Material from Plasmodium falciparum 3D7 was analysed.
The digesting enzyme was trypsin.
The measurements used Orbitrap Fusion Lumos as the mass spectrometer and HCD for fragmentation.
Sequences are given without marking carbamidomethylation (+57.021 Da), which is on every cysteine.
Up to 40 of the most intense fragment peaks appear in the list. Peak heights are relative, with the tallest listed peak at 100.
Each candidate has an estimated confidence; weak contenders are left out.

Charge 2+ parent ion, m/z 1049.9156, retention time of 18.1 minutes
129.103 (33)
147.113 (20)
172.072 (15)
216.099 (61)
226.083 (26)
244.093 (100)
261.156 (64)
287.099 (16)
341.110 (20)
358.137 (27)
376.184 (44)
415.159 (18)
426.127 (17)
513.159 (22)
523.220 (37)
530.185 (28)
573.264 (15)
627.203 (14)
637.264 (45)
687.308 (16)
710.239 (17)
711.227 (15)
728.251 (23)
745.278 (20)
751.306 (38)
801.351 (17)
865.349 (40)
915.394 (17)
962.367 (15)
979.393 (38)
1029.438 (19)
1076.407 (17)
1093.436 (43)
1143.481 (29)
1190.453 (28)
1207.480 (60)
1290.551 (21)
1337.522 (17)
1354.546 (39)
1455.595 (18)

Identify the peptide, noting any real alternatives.
1) NENGDNTFNNNNNNM[Oxidation]DNK	90%

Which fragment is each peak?
147.113,y(1) +K
261.156,y(2) +N
376.184,y(3) +D
523.220,y(4) +M[Oxidation]
637.264,y(5) +N
751.306,y(6) +N
865.349,y(7) +N
979.393,y(8) +N
1093.436,y(9) +N
1207.480,y(10) +N
1354.546,y(11) +F
1455.595,y(12) +T
244.093,b(2) +NE
358.137,b(3) +N
415.159,b(4) +G
530.185,b(5) +D
745.278,b(7) +NT
129.103,y(1)-18
573.264,y(5)-64
687.308,y(6)-64
801.351,y(7)-64
915.394,y(8)-64
962.367,y(8)-17
1029.438,y(9)-64
1076.407,y(9)-17
1143.481,y(10)-64
1190.453,y(10)-17
1290.551,y(11)-64
1337.522,y(11)-17
226.083,b(2)-18
341.110,b(3)-17
513.159,b(5)-17
627.203,b(6)-17
728.251,b(7)-17
216.099,a(2)
172.072,internal NG
287.099,internal NGD

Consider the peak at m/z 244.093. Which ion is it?
The signal at m/z 244.093 is annotated b(2): the first 2 residues (NE), charge 1+.

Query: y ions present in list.
y1, y2, y3, y4, y5, y6, y7, y8, y9, y10, y11 and y12.

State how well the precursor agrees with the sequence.
The calculated m/z is 1049.9094, so the error is +5.9 ppm.

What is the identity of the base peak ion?
m/z 244.093 = b(2); the first 2 residues (NE), charge 1+.